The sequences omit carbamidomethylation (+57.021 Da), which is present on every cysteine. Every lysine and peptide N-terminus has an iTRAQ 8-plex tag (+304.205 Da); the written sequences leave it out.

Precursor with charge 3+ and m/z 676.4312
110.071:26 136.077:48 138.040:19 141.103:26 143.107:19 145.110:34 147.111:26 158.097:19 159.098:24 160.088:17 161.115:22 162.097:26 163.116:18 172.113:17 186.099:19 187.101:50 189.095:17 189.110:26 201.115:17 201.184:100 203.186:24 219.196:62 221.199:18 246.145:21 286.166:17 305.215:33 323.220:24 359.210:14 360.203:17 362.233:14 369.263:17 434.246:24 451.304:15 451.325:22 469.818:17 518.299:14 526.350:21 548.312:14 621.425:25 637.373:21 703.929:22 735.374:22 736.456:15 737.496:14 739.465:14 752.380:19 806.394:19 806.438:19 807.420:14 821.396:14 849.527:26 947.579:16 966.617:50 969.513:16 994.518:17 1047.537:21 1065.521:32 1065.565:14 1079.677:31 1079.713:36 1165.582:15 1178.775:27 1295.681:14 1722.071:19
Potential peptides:
1) KTQLVIDAVK: 0.35
2) KTQIVLDAVK: 0.30
3) KTQLVLDAVK: 0.30
The sequence fits with Ile and with Leu.
Measured neutral mass: 2026.272 Da
Matched peaks (best match): intact tag (305.215); b1^2 (369.263); y1 (451.325); y3 (621.425); y4 (736.456); b8^2 (739.465); y5 (849.527); b3 (966.617); b4 (1079.713); b5 (1178.775)

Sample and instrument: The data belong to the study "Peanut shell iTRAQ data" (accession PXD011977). Species sampled: Arachis hypogaea. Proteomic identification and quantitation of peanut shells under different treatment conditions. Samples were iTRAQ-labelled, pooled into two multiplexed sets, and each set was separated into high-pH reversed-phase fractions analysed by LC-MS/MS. The sample: run type: fraction series; material: shell; extract: high-pH reversed-phase peptide fraction; itraq channels: mixed treatment conditions. Proteins were digested with trypsin. These spectra were measured on TripleTOF 5600.